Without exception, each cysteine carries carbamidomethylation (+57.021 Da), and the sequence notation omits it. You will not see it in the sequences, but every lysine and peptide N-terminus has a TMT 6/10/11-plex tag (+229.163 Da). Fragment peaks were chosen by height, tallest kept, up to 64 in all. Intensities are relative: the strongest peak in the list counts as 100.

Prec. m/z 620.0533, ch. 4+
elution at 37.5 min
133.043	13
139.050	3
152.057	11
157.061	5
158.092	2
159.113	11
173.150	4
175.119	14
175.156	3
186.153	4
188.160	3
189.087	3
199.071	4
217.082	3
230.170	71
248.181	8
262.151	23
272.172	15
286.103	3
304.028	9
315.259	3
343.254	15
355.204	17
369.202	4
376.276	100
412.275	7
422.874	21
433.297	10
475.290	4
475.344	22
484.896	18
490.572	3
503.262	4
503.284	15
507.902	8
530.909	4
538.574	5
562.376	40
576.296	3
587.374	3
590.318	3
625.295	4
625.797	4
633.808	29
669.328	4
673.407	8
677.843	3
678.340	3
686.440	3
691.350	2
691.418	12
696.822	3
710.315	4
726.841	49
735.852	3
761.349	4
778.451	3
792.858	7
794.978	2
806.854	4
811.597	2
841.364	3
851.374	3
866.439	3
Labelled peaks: 133.04 [imm. C(cam)] | 189.09 [SE-CO internal] | 199.07 [SE-H2O internal] | 217.08 [SE internal] | 230.17 [intact tag] | 315.26 [a1] | 343.25 [b1] | 369.20 [b4^2] | 376.28 [y1] | 422.87 [b8^3] | 475.29 [a2] | 475.34 [y2] | 484.90 [b10^3] | 503.26 [b6-NH3^2] | 503.28 [b2] | 562.38 [y3] | 576.30 [b7^2] | 625.30 [b8-NH3^2] | 625.80 [b8-NH3^2 isotope] | 633.81 [b8^2] | 669.33 [b9^2] | 673.41 [y4-H2O] | 691.42 [y4] | 726.84 [b10^2] | 778.45 [y5] | 806.85 [b11^2] | 841.36 [b12-H2O^2] | 866.44 [b5]
Best hit: LCPHEREDADCSSESVK
P(correct): 99%
Mods: only the fixed ones | Elemental formula: C95[13C]8H167N27[15N]2O37S2 | Calculated monoisotopic mass: 2476.1728 Da | Cleavages seen: 14 of 16 | Observed mass: 2476.184 Da | Residues whose order the peaks leave open: P3-H4, R6-E7

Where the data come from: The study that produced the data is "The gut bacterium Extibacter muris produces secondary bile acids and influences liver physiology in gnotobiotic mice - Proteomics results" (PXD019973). Source organism: Mus musculus. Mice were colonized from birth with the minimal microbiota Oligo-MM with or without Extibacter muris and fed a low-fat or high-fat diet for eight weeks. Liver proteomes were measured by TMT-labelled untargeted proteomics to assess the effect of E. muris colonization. Peptides were produced with trypsin as the protease. Spectrometer: Q Exactive HF.